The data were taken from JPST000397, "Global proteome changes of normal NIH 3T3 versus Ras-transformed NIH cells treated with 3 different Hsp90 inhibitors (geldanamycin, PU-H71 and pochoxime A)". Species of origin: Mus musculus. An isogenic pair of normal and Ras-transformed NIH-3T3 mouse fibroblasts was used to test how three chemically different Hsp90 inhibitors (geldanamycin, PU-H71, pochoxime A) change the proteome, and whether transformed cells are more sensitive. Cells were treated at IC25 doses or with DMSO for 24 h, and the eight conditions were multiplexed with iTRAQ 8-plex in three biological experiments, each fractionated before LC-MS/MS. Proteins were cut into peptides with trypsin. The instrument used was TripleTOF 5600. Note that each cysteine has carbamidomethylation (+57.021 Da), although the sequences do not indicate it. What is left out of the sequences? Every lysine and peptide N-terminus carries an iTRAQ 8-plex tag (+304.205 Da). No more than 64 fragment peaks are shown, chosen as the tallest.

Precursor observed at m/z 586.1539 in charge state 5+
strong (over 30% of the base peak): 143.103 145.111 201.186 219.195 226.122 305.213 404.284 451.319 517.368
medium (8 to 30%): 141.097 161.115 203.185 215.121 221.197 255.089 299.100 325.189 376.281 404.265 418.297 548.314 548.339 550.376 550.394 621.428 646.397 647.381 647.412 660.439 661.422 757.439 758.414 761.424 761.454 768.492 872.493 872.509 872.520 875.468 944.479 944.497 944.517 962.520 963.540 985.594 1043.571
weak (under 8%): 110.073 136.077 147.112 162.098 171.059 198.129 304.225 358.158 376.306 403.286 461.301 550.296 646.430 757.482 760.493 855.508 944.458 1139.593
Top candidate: VLEDNSVPQVKDIIFAVK
Reliability: secure
Other candidates: none found
Elemental formula: C113[13C]21H224N31[15N]3O37
Calculated mass: 2925.7307 Da
Precursor mass error: +0.8 ppm
Share of listed intensity explained: 40%
Backbone bonds with an ion: 10 of 17
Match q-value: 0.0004
Protein: Pyruvate dehydrogenase E1 component subunit beta, mitochondrial (Pdhb, Q9D051)
Residues: 337-354
Order not shown by the fragments: V7-I14
Assignments:
| m/z | ion |
|---|---|
| 305.213 | tag ion |
| 325.189 | internal VPQ |
| 376.281 | a1 |
| 404.284 | b1 |
| 451.319 | y1 |
| 517.368 | b2 |
| 550.394 | y2 |
| 621.428 | y3 |
| 646.397 | b3 |
| 660.439 | internal QVK |
| 661.422 | internal KDI |
| 760.493 | internal VKDI |
| 761.424 | b4 |
| 768.492 | y4 |
| 872.520 | internal PQVKD |
| 875.468 | b5 |
| 944.497 | b6-18 |
| 962.520 | b6 |
| 1043.571 | b7-18 |